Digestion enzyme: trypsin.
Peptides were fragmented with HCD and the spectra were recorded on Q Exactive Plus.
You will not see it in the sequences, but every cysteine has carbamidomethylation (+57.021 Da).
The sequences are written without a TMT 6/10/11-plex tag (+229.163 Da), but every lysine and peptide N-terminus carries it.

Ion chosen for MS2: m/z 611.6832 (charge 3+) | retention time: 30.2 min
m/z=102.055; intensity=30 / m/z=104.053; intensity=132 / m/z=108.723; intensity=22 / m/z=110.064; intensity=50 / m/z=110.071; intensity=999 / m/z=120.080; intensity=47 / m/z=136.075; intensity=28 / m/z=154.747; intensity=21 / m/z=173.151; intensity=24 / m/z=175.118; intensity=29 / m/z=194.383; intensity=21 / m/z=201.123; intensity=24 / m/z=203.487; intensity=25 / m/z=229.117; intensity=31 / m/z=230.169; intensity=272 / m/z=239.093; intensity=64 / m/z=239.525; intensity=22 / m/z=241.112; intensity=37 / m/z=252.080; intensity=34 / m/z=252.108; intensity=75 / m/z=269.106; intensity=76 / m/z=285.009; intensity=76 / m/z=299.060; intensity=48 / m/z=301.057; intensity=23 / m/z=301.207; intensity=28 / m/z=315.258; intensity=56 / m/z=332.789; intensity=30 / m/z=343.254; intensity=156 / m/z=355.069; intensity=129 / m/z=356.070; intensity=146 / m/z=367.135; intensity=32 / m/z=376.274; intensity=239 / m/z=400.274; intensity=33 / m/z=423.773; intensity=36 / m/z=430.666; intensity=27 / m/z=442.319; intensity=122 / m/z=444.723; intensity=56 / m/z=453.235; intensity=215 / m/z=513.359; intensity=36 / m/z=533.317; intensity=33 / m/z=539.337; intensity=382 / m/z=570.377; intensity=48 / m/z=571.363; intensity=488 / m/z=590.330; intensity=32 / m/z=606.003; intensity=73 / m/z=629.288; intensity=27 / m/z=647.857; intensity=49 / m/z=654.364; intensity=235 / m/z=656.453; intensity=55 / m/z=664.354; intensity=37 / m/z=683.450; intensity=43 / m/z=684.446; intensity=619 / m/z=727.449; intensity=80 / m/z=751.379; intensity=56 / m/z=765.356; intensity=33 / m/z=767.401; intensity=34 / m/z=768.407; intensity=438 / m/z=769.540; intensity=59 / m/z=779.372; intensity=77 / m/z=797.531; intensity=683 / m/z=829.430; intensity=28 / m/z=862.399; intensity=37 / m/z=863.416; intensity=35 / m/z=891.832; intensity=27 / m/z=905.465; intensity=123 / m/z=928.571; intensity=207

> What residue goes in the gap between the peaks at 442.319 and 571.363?
The gap comes to 129.044. The residue that fits is glutamate (E), residue mass 129.043.

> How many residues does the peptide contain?
11 residues.

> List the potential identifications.
1. LVELLMHNDYK: 99%

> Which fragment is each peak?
[(102.055, "imm. E"), (104.053, "imm. M"), (110.071, "imm. H"), (136.075, "imm. Y"), (201.123, "int(VE-CO)"), (229.117, "int(VE)"), (230.169, "tag ion"), (241.112, "int(MH-CO)"), (252.108, "int(HN)"), (269.106, "int(MH)"), (315.258, "a1"), (343.254, "b1"), (367.135, "int(HND)"), (376.274, "y1"), (442.319, "b2"), (444.723, "y5-NH3²⁺"), (453.235, "y5²⁺"), (533.317, "b7²⁺"), (539.337, "y2"), (571.363, "b3"), (606.003, "precursor-NH3³⁺"), (647.857, "b9²⁺"), (654.364, "y3"), (656.453, "a4"), (684.446, "b4"), (751.379, "y4-NH3"), (768.407, "y4"), (769.540, "a5"), (797.531, "b5"), (905.465, "y5"), (928.571, "b6")]

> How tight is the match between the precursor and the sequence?
From the calculated m/z, 611.6830, an error of +0.3 ppm follows.

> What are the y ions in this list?
y1, y2, y3, y4 and y5.

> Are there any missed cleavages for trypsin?
No site was missed.

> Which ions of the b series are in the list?
b1, b2, b3, b4, b5, b6, b7 and b9.